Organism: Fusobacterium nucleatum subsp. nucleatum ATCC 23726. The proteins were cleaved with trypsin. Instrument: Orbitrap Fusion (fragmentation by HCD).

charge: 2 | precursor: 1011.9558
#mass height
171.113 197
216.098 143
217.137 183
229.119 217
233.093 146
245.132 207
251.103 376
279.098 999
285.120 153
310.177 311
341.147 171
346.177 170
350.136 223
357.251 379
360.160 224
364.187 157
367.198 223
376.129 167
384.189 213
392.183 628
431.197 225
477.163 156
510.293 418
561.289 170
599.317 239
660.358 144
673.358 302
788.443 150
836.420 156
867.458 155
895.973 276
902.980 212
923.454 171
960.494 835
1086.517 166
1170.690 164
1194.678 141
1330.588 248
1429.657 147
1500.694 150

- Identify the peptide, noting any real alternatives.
  YDLMAVEDYSYYSLYK
ID confidence: 0.99

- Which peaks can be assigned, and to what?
  171.113 [int. AV], 217.137 [int. LM-CO], 229.119 [int. DL], 245.132 [int. LM], 251.103 [a2], 279.098 [b2], 310.177 [y2], 360.160 [int. DLM], 364.187 [a3], 392.183 [b3], 431.197 [int. DLMA], 510.293 [y4], 673.358 [y5], 836.420 [y6], 923.454 [y7], 1086.517 [y8], 1330.588 [y10], 1429.657 [y11], 1500.694 [y12]

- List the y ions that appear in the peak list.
  y2, y4, y5, y6, y7, y8, y10, y11 and y12.

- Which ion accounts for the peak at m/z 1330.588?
  m/z 1330.588: y10, the last 10 residues (EDYSYYSLYK), charge 1+.

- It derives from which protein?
  Cytidylyltransferase (spsF, D5RFG0), residues 45 to 60.

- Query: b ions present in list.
  b2 and b3.